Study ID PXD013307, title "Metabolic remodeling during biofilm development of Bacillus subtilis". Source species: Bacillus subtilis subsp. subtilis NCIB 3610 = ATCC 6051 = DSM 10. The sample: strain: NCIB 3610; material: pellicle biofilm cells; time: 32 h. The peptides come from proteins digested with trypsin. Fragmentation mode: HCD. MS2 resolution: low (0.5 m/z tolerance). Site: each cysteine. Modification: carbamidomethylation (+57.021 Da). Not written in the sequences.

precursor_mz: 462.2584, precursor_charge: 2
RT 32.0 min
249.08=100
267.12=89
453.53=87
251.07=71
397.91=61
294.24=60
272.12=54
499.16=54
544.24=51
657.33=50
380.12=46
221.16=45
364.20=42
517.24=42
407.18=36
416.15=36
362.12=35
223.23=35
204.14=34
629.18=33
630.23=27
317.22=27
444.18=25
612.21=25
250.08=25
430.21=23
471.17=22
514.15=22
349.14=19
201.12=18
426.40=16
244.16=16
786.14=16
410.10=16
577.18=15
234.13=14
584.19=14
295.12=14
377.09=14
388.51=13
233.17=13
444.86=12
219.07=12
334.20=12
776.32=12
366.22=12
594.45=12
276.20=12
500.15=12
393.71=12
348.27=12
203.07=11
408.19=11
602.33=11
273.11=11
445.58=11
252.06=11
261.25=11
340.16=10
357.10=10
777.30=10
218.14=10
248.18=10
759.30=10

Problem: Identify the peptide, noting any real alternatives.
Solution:
1) EHIHLFK: 99%

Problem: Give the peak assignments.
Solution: 249.08 [b2-18] | 267.12 [b2] | 453.53 [p-18(2+)] | 397.91 [y6(2+)] | 294.24 [y2] | 499.16 [b4-18] | 544.24 [y4] | 657.33 [y5] | 380.12 [b3] | 517.24 [b4] | 407.18 [y3] | 362.12 [b3-18] | 612.21 [b5-18] | 500.15 [b4-18 M+1] | 408.19 [y3 M+1] | 759.30 [b6-18]

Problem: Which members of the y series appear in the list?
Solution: y2, y3, y4, y5 and y6.